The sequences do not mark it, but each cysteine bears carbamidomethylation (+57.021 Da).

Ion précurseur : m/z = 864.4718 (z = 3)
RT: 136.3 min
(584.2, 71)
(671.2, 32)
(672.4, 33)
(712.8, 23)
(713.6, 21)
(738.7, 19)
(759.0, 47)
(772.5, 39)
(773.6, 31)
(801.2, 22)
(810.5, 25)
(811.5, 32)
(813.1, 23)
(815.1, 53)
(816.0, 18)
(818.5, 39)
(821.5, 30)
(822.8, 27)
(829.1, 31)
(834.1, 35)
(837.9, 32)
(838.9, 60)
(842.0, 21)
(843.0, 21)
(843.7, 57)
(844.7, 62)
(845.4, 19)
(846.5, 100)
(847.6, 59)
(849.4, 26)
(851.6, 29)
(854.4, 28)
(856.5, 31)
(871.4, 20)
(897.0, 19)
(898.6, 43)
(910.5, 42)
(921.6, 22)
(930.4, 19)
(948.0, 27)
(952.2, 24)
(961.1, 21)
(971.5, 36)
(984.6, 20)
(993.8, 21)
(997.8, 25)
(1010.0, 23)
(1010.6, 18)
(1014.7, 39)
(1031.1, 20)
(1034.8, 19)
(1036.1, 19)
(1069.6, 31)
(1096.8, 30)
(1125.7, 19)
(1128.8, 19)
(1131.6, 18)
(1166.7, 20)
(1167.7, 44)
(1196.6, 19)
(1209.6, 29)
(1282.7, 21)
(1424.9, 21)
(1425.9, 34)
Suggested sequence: no reliable match
Measured neutral mass: 2590.394 Da

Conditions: Taxonomy: Rattus norvegicus. Experimental condition: strain: A10 (ATCC CRL-1476); material: aortic vascular smooth muscle cells; medium: high glucose DMEM with 10% fetal bovine serum; treatment: rabbit serum control pull-down; extract: immunoprecipitate eluate. Cleaved with trypsin. Fragmentation: CID; instrument: LTQ Orbitrap Elite. MS2 resolution: low (0.5 m/z tolerance).